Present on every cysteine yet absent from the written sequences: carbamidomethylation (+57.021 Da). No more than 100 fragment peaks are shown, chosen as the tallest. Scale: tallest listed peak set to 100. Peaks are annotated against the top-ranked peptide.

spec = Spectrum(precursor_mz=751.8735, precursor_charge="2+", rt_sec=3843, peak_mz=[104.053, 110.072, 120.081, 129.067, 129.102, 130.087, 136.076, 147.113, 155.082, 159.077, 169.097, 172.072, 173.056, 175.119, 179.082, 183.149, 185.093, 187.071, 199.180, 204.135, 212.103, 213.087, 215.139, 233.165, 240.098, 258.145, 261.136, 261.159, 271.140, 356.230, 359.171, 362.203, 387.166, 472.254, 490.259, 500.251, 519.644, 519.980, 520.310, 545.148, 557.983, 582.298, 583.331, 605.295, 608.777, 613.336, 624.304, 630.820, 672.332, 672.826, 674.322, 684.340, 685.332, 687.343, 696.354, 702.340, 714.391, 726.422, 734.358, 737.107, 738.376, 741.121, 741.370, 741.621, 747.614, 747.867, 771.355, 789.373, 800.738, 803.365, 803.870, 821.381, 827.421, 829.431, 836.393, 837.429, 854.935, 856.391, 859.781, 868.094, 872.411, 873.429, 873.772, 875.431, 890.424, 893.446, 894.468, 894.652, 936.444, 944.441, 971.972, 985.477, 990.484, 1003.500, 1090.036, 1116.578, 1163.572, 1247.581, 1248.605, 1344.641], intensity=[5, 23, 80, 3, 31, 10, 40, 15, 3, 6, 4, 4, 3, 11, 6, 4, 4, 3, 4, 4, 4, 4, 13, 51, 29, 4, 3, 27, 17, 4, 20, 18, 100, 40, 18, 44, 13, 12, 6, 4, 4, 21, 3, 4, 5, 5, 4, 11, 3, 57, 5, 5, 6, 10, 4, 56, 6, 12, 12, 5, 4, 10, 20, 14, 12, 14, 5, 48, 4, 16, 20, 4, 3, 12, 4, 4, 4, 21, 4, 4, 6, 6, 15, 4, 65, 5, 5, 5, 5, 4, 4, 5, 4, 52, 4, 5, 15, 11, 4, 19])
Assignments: 147.113 [y1 +K]; 204.135 [y2 +G]; 362.203 [y4 +GT]; 490.259 [y6 +GA]; 605.295 [y7 +D]; 702.340 [y8 +P]; 789.373 [y9 +S]; 890.424 [y10 +T]; 1003.500 [y11 +L]; 1116.578 [y12 +I]; 696.354 [y14^2 +QF]; 240.098 [b2 +[Gln->pyro-Glu]-QQ]; 387.166 [b3 +F]; 500.251 [b4 +I]; 613.336 [b5 +L]; 714.391 [b6 +T]; 129.102 [y1-H2O]; 130.087 [y1-NH3]; 472.254 [y6-H2O]; 684.340 [y8-H2O]; 771.355 [y9-H2O]; 872.411 [y10-H2O]; 985.477 [y11-H2O]; 687.343 [y14-H2O^2]; 212.103 [a2]; 359.171 [a3]; 129.067 [int GA]; 159.077 [int GT]; 173.056 [int DG]; 185.093 [int SP]; 213.087 [int PD]; 215.139 [int LT]; 233.165 [int FI-CO]; 261.159 [int FI]; 120.081 [immonium F]
Peptide matches:
1) [Gln->pyro-Glu]-QQFILTSPDGAGTGK | 90%
Modifications: cyclisation to pyroglutamate on the N-terminus
Chemical formula: C66H103N17O23
Mass error: -5.9 ppm
Matched intensity: 57%
Bonds covered: 12 of 14
Source protein: Nuclear receptor subfamily 2 group C member 2 (NR2C2, P49116)
Location: 49-63
Species: Homo sapiens
Neutral mass: 1501.732 Da
Residues the ladder does not order: G10-A11, G12-T13

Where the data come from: The sample was taken from Homo sapiens. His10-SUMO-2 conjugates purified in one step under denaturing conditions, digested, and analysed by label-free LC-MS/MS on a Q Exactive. The sample: strain: U2OS; treatment: hydroxyurea; time: 24 h; extract: His10-SUMO-2 conjugate purification (denaturing). The protease here was trypsin. These are HCD spectra.